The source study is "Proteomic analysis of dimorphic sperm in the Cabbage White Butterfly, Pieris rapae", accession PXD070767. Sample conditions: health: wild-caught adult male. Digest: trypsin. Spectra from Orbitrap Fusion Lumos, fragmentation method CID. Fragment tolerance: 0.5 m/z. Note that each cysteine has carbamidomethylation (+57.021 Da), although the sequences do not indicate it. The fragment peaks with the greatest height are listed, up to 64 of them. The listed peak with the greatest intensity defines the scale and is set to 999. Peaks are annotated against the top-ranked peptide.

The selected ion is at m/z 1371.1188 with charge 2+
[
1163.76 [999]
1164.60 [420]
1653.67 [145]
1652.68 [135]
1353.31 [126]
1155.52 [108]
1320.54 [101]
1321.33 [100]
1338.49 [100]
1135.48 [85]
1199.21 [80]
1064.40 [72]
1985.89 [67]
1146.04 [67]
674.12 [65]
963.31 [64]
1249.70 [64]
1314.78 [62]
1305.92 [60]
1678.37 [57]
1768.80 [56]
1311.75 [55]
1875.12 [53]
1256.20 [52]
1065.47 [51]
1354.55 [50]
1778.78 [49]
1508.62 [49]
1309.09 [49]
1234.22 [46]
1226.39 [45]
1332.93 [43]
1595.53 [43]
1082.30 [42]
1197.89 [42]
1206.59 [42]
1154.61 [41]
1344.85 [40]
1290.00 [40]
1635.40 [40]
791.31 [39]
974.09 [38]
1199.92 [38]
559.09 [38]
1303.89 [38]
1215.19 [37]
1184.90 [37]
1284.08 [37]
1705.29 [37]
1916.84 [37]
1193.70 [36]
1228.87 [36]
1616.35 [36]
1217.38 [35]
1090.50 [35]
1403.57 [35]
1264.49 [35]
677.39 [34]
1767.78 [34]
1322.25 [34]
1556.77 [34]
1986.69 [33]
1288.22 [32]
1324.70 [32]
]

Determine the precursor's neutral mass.
Applying (m/z − 1.00728) × 2 yields 2740.223 Da.

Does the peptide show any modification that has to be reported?
No.

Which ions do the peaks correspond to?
[(677.39, "y6"), (791.31, "y7"), (963.31, "y9"), (1064.40, "y10"), (1065.47, "y10 isotope"), (1135.48, "y11"), (1163.76, "y23 2+"), (1199.21, "y24 2+"), (1320.54, "y13 or b14"), (1508.62, "y15"), (1595.53, "y16"), (1652.68, "y17"), (1653.67, "y17 isotope"), (1767.78, "y18"), (1778.78, "b19"), (1985.89, "y20")]

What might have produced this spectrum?
SADAAPGWAFDGSSTGQATTANSDTNLK
Reliability: near certain, 99%
Next best: n/a

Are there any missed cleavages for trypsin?
No site was missed.

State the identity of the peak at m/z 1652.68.
m/z 1652.68 represents y17, namely the last 17 residues (GSSTGQATTANSDTNLK), charge 1+.